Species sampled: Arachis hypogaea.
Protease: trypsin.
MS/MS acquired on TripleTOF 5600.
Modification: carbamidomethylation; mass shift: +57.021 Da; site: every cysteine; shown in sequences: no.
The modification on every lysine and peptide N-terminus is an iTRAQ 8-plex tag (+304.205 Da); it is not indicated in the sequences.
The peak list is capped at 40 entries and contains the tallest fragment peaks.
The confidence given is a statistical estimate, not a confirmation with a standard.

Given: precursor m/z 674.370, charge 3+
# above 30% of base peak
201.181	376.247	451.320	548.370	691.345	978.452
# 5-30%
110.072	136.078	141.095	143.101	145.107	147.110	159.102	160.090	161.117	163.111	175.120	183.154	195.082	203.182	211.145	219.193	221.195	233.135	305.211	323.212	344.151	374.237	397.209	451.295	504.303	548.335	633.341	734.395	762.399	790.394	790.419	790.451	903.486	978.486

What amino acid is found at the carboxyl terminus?
K (lysine).

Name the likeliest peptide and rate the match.
AQEETDPLADVPK, 0.90

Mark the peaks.
451.320	y1
548.370	y2
376.247	b1
504.303	b2
633.341	b3
762.399	b4
978.452	b6
734.395	a4
305.211	cleaved tag

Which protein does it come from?
Tetratricopeptide SHNi-TPR domain-containing protein (Ahy_B05g079494, A0A444Z9Z3), residues 135 to 147.

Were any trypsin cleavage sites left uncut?
None were missed.

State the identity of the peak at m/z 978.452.
The peak at m/z 978.452 is b6: the first 6 residues (AQEETD), charge 1+.

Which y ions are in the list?
y1 and y2.